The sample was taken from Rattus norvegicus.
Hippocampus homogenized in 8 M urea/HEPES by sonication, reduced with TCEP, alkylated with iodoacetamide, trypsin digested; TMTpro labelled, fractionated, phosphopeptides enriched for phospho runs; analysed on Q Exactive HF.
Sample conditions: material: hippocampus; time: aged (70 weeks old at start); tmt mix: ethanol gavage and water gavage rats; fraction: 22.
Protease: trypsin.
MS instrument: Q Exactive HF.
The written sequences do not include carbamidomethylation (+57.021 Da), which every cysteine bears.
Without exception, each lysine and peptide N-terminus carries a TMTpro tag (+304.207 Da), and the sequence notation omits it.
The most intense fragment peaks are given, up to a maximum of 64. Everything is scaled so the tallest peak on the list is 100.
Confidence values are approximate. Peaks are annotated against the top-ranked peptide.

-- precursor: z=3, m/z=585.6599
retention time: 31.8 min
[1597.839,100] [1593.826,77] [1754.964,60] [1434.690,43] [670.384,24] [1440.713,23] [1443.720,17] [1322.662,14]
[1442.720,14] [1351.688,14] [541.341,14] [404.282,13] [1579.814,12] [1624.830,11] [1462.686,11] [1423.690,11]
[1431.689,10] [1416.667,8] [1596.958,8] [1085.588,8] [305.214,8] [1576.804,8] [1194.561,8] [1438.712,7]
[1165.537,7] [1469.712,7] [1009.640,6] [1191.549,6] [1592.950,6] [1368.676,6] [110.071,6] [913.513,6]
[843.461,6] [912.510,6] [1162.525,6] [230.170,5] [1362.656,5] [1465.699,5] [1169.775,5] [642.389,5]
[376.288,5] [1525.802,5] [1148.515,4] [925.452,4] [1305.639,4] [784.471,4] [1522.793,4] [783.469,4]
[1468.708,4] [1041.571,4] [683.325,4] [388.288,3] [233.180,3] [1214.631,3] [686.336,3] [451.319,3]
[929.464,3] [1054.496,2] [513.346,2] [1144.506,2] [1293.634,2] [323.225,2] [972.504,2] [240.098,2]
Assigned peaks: -
Possible identities: unidentified
Observed mass: 1753.958 Da